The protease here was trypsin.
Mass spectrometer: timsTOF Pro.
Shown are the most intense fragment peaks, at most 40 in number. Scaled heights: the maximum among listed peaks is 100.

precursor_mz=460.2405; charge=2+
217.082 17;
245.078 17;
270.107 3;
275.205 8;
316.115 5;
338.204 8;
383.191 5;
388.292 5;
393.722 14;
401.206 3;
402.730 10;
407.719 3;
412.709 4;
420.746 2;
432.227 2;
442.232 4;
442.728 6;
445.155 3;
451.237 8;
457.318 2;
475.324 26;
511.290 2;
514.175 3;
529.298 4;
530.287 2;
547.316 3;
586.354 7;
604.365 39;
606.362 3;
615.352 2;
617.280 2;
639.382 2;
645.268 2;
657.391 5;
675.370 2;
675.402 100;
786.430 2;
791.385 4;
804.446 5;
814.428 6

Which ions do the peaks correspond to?
217.082 a2 | 245.078 b2 | 275.205 y2 | 316.115 b3 | 338.204 y6^2 | 388.292 y3 | 393.722 y7-H2O^2 | 401.206 int(AESL) | 402.730 y7^2 | 445.155 b4 | 451.237 precursor-H2O^2 | 457.318 y4-H2O | 475.324 y4 | 514.175 b5-H2O | 586.354 y5-H2O | 604.365 y5 | 617.280 a6 | 645.268 b6 | 657.391 y6-H2O | 675.402 y6 | 786.430 y7-H2O | 804.446 y7

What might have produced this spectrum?
DEAESLKK (99%)

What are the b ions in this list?
b2, b3, b4 and b6.

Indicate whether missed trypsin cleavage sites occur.
1 skipped, after K7.